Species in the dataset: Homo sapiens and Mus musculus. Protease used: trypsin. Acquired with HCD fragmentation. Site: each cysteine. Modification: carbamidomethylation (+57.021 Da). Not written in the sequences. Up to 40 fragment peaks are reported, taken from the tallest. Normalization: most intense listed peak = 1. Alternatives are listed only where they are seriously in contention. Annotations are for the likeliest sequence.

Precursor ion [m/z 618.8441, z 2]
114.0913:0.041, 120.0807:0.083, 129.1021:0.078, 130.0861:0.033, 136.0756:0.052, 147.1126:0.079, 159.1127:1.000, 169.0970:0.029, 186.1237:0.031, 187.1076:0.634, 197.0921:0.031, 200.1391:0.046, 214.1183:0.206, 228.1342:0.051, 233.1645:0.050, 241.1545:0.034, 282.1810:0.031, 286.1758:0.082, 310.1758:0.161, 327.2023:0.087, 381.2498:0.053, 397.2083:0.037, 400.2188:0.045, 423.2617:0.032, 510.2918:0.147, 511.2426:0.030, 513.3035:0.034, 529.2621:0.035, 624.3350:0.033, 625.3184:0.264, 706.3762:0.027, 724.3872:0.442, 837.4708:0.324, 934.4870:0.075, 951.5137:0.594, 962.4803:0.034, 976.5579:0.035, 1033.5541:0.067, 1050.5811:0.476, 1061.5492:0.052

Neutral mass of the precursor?
Using (m/z − 1.00728) × 2, the mass is 1235.674 Da.

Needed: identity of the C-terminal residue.
It is lysine (K).

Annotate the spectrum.
147.11: y(1)
310.18: y(2)
423.26: y(3)
510.29: y(4)
625.32: y(5)
724.39: y(6)
837.47: y(7)
951.51: y(8)
1050.58: y(9)
187.11: b(2)
286.18: b(3)
400.22: b(4)
513.30: b(5)
129.10: y(1)-18
130.09: y(1)-17
706.38: y(6)-18
934.49: y(8)-17
1033.55: y(9)-17
169.10: b(2)-18
159.11: a(2)
186.12: internal VN-28
200.14: internal NL-28
214.12: internal VN
228.13: internal NL
327.20: internal VNL
136.08: imm. Y

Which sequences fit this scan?
SVVNLVDSIYK
Estimated confidence: 0.99

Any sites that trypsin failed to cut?
None were missed.

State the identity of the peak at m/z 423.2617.
Identity of m/z 423.2617: y(3) - the last 3 residues (IYK), charge 1+.

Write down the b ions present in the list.
b2, b3, b4 and b5.

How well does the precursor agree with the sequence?
Compared with the calculated m/z (618.8454), the error amounts to -2.0 ppm.